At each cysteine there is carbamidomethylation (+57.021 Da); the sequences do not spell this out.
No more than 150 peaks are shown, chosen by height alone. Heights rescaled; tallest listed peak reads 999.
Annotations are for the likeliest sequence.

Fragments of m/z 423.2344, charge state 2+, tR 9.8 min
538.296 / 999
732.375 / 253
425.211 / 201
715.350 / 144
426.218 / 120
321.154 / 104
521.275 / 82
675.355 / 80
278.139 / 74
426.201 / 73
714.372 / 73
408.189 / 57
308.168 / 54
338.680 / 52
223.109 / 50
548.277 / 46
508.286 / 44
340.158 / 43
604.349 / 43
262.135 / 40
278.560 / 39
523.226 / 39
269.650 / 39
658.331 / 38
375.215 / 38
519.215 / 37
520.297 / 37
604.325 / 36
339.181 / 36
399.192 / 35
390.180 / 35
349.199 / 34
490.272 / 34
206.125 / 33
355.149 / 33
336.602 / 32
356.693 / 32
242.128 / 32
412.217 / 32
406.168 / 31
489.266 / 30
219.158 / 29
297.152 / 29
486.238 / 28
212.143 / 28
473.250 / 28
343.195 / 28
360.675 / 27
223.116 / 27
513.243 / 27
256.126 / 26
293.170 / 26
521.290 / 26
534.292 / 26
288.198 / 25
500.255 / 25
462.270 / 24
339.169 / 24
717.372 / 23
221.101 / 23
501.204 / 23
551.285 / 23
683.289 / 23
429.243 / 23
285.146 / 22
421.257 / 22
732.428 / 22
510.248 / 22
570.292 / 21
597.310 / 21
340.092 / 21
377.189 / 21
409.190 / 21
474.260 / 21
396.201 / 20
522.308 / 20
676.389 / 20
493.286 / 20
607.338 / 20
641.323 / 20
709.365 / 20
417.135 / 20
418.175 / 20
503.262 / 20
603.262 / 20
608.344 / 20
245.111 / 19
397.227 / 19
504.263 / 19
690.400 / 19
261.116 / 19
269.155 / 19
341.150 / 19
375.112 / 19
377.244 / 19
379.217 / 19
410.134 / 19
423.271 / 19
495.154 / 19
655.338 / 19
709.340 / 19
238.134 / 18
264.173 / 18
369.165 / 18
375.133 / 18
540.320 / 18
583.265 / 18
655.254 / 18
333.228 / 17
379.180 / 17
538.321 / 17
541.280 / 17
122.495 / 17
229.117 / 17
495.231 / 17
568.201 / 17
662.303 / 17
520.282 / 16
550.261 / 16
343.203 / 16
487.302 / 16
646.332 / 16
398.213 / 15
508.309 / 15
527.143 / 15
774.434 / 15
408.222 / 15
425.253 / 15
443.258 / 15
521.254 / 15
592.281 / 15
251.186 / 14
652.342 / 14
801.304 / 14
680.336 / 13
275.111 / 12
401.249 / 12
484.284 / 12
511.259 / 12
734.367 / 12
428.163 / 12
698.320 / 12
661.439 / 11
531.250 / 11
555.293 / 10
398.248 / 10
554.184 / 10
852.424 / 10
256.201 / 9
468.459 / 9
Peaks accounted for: 538.296 y4, 732.375 y6, 425.211 y3, 715.350 y6-NH3, 426.218 y3+i, 321.154 y2-NH3, 521.275 y4-NH3, 675.355 y5, 714.372 y6-H2O, 408.189 y3-NH3, 308.168 b3, 508.286 b5, 269.650 y4²⁺, 658.331 y5-NH3, 490.272 b5-H2O, 421.257 b4, 409.190 y3-NH3+i, 520.282 y4-H2O
Shortlist:
  LGHLSYR: 95%
Modifications: none | Elemental formula: C38H60N12O10 | Error: -1.5 ppm | Explained intensity: 44% | Bond coverage: 5 of 6 | Stretches of unproven order: Y6-R7

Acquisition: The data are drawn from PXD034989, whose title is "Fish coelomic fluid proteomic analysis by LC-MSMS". Protein digestion was performed with trypsin. The mass spectrometer was timsTOF Pro.